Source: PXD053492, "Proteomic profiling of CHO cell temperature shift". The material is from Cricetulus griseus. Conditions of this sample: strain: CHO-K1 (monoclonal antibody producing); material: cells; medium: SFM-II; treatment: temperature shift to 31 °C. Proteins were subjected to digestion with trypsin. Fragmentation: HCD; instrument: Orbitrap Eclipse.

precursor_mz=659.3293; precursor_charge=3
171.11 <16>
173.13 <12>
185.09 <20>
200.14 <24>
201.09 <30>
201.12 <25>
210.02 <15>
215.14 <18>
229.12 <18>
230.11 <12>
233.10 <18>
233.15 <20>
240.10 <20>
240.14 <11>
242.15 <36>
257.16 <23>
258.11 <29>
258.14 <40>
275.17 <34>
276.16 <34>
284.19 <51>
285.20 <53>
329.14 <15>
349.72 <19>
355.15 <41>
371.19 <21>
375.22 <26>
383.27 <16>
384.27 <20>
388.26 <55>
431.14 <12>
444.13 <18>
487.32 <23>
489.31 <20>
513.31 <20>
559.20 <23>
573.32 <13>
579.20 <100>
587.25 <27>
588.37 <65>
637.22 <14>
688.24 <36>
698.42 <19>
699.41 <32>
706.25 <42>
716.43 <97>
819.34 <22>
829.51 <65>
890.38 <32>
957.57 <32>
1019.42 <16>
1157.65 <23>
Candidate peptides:
* EMGMQELAEQLQTVIQK, probability 99%
Mods: none; Chemical formula: C83H142N22O29S2; Theoretical neutral mass: 1974.9754 Da; Precursor error: -4.7 ppm; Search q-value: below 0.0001; Protein's organism: Cricetulus griseus; Measured neutral mass: 1974.966 Da
Peak assignments: int. TV-CO 173.13, int. AE 201.09, int. TV 201.12, int. QT 230.11, a2 233.10, int. QL 242.15, y2-H2O 257.16, int. QE 258.11, y2-NH3 258.14, y2 275.17, y6-H2O^2 349.72, int. QEL 371.19, y3 388.26, b4-H2O 431.14, y4 487.32, b5-H2O 559.20, y5 588.37, b6-H2O 688.24, y6-H2O 698.42, y6-NH3 699.41, b6 706.25, y6 716.43, b7 819.34, y7 829.51, b8 890.38, y8 957.57, b9 1019.42, y10 1157.65